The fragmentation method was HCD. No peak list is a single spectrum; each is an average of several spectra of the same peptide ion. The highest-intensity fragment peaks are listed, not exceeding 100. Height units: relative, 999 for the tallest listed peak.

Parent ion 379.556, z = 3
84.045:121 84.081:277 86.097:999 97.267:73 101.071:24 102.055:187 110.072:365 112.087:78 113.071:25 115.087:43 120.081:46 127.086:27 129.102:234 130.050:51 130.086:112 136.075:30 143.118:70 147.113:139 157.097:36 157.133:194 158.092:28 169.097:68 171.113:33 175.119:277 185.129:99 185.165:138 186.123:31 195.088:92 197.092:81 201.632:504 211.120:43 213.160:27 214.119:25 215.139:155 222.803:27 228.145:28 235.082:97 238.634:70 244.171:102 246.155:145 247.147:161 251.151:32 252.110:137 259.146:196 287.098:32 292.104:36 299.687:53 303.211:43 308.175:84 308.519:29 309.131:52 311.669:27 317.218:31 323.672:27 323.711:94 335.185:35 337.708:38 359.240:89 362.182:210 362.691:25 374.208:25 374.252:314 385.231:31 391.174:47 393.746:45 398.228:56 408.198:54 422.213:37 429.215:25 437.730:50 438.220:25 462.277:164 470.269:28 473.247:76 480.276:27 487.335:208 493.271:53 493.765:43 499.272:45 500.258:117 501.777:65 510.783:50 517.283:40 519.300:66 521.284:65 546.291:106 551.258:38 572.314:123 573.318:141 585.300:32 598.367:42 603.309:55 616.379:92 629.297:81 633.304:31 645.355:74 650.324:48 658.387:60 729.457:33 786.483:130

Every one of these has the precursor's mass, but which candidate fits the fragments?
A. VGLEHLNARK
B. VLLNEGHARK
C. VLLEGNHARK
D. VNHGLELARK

Result: D, VNHGLELARK. How many b and y ions does each candidate match? 5 for A, 5 for B, 5 for C and 15 for D.

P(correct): 0.99
Interpreted peaks: 147.113 = y1; 303.211 = y2; 374.252 = y3; 487.335 = y4; 244.171 = y4(2+); 616.379 = y5; 729.457 = y6; 786.483 = y7; 393.746 = y7(2+); 462.277 = y8(2+); 308.519 = y8(3+); 519.300 = y9(2+); 214.119 = b2; 408.198 = b4; 521.284 = b5; 650.324 = b6; 129.102 = y1-H2O; 130.086 = y1-NH3; 598.367 = y5-H2O; 299.687 = y5-H2O(2+); 385.231 = y7-NH3(2+); 510.783 = y9-NH3(2+); 197.092 = b2-NH3; 391.174 = b4-NH3; 633.304 = b6-NH3; 186.123 = a2; 308.175 = internal HGL; 309.131 = internal NHG; 422.213 = internal NHGL; 470.269 = internal ELAR; 84.045 = imm(E-H2O); 84.081 = imm(K-NH3); 86.097 = imm(L/I); 102.055 = imm(E); 110.072 = imm(H); 112.087 = imm(R-NH3)